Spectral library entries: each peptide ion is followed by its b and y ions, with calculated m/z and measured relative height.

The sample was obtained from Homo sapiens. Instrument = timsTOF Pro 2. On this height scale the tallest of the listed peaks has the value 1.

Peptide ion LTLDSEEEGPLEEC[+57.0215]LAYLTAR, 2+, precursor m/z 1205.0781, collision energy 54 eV
#1 (347.204 0.85) (y3)
#2 (443.250 0.62) (b4)
#3 (460.288 0.72) (y4)
#4 (623.351 0.38) (y5)
#5 (659.325 0.50) (b6)
#6 (694.388 1.00) (y6)
#7 (788.367 0.46) (b7)
#8 (807.472 0.31) (y7)
#9 (917.410 0.52) (b8)
#10 (967.503 0.51) (y8)
#11 (974.431 0.67) (b9)
#12 (1096.546 0.50) (y9)
#13 (1225.588 0.38) (y10)
#14 (1313.611 0.43) (b12)
#15 (1435.725 0.06) (y12)
#16 (1492.746 0.27) (y13)

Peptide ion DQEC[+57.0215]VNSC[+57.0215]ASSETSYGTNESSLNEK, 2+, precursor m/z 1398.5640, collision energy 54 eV
#1 (390.198 1.00) (y3)
#2 (677.346 0.87) (y6)
#3 (833.309 0.73) (b7)
#4 (1021.480 0.59) (y9)
#5 (1078.501 0.97) (y10)
#6 (1241.564 0.56) (y11)
#7 (1429.644 0.20) (y13)
#8 (1645.719 0.54) (y15)

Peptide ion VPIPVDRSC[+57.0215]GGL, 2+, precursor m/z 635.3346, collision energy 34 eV
#1 (310.213 0.76) (b3)
#2 (493.208 0.56) (y5)
#3 (506.334 1.00) (b5)
#4 (777.462 0.88) (b7)
#5 (960.457 0.32) (y9)
#6 (1073.541 0.98) (y10)
#7 (1170.594 0.61) (y11)

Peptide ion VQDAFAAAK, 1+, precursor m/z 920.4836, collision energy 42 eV
#1 (289.187 0.94) (y3)
#2 (343.161 0.69) (b3)
#3 (414.198 0.54) (b4)
#4 (507.293 0.70) (y5)
#5 (561.267 1.00) (b5)
#6 (578.330 0.72) (y6)
#7 (632.304 0.82) (b6)
#8 (693.357 0.64) (y7)
#9 (703.341 0.76) (b7)
#10 (774.378 0.50) (b8)
#11 (821.415 0.57) (y8)

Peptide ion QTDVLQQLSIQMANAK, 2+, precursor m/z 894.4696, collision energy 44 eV
#1 (332.193 0.25) (y3)
#2 (345.140 0.84) (b3)
#3 (403.230 0.59) (y4)
#4 (444.209 0.84) (b4)
#5 (534.270 0.24) (y5)
#6 (557.293 0.64) (b5)
#7 (662.329 0.57) (y6)
#8 (685.352 0.37) (b6)
#9 (775.413 1.00) (y7)
#10 (813.410 0.47) (b7)
#11 (862.445 0.61) (y8)
#12 (926.494 0.39) (b8)
#13 (975.529 0.46) (y9)
#14 (1103.588 0.46) (y10)
#15 (1231.646 0.52) (y11)
#16 (1254.669 0.27) (b11)
#17 (1344.730 0.37) (y12)

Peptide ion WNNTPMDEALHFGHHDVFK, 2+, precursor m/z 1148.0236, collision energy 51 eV
#1 (294.181 0.75) (y2)
#2 (508.277 0.91) (y4)
#3 (516.220 0.98) (b4)
#4 (613.273 1.00) (b5)
#5 (782.394 0.80) (y6)
#6 (839.416 0.46) (y7)
#7 (986.484 0.57) (y8)
#8 (1307.664 0.07) (y11)

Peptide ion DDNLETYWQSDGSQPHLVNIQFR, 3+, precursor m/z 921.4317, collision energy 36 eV
#1 (345.104 0.55) (b3)
#2 (458.188 0.31) (b4)
#3 (562.322 0.95) (y9^2)
#4 (587.231 0.36) (b5)
#5 (677.373 0.56) (y5)
#6 (688.278 0.49) (b6)
#7 (698.378 0.40) (y12^2)
#8 (755.892 0.78) (y13^2)
#9 (776.441 0.30) (y6)
#10 (799.408 0.59) (y14^2)
#11 (851.342 0.65) (b7)
#12 (863.437 0.64) (y15^2)
#13 (889.525 0.48) (y7)
#14 (956.477 0.54) (y16^2)
#15 (1037.421 0.51) (b8)
#16 (1038.008 0.48) (y17^2)
#17 (1088.532 0.56) (y18^2)
#18 (1123.637 0.68) (y9)
#19 (1153.053 1.00) (y19^2)
#20 (1209.595 0.57) (y20^2)
#21 (1251.696 0.64) (y10)
#22 (1266.617 0.36) (y21^2)
#23 (1510.776 0.34) (y13)

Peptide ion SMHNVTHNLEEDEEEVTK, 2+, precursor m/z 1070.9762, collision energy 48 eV
#1 (347.229 0.71) (y3)
#2 (470.182 0.74) (b4)
#3 (569.250 0.69) (b5)
#4 (605.314 0.75) (y5)
#5 (734.357 0.40) (y6)
#6 (807.357 0.10) (b7)
#7 (849.384 0.67) (y7)
#8 (921.400 0.50) (b8)
#9 (1034.484 1.00) (b9)

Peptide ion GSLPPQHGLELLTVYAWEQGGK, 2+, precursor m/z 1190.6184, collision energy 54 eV
#1 (518.257 0.34) (y5)
#2 (704.336 0.49) (y6)
#3 (717.368 1.00) (b7)
#4 (775.373 0.27) (y7)
#5 (938.437 0.31) (y8)
#6 (1129.600 0.61) (b11)
#7 (1242.684 0.44) (b12)
#8 (1676.901 0.19) (b16)

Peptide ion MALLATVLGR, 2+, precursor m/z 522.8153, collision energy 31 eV
#1 (203.085 0.14) (b2)
#2 (316.169 0.33) (b3)
#3 (345.224 0.09) (y3)
#4 (429.253 0.26) (b4)
#5 (444.293 0.22) (y4)
#6 (500.290 0.13) (b5)
#7 (545.341 0.43) (y5)
#8 (616.378 1.00) (y6)
#9 (729.462 0.85) (y7)
#10 (842.546 0.56) (y8)
#11 (913.583 0.18) (y9)

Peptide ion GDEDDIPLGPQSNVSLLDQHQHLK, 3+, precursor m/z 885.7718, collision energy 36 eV
#1 (417.125 0.40) (b4)
#2 (532.152 0.47) (b5)
#3 (645.236 1.00) (b6)
#4 (662.373 0.23) (y5)
#5 (716.389 0.31) (y12^2)
#6 (742.289 0.48) (b7)
#7 (790.432 0.32) (y6)
#8 (855.373 0.38) (b8)
#9 (872.460 0.15) (y15^2)
#10 (900.971 0.35) (y16^2)
#11 (905.459 0.17) (y7)
#12 (957.513 0.28) (y17^2)
#13 (1006.040 0.54) (y18^2)
#14 (1018.543 0.27) (y8)
#15 (1062.582 0.28) (y19^2)
#16 (1177.609 0.27) (y21^2)

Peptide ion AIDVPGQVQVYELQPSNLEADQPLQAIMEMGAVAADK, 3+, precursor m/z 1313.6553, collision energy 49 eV
#1 (300.155 0.72) (b3)
#2 (333.177 0.58) (y3)
#3 (404.214 0.27) (y4)
#4 (503.282 0.68) (y5)
#5 (574.320 0.55) (y6)
#6 (631.341 1.00) (y7)
#7 (681.357 0.13) (b7)
#8 (762.381 0.66) (y8)
#9 (772.894 0.99) (y15^2)
#10 (780.425 0.28) (b8)
#11 (1007.552 0.17) (b10)
#12 (1170.615 0.51) (b11)
#13 (1264.112 0.60) (y24^2)
#14 (1320.654 0.59) (y25^2)
#15 (1412.742 0.37) (b13)
#16 (1540.801 0.36) (b14)
#17 (1544.781 0.72) (y15)

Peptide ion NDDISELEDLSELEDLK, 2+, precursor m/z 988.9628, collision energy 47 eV
#1 (345.104 0.83) (b3)
#2 (375.224 0.56) (y3)
#3 (458.188 0.42) (b4)
#4 (504.266 0.68) (y4)
#5 (545.220 0.91) (b5)
#6 (617.350 0.60) (y5)
#7 (674.263 0.68) (b6)
#8 (746.393 0.47) (y6)
#9 (787.347 0.46) (b7)
#10 (833.425 0.51) (y7)
#11 (946.509 0.41) (y8)
#12 (1031.416 1.00) (b9)
#13 (1061.536 0.78) (y9)
#14 (1144.500 0.46) (b10)
#15 (1190.579 0.40) (y10)
#16 (1303.663 0.47) (y11)
#17 (1432.705 0.26) (y12)
#18 (1519.737 0.94) (y13)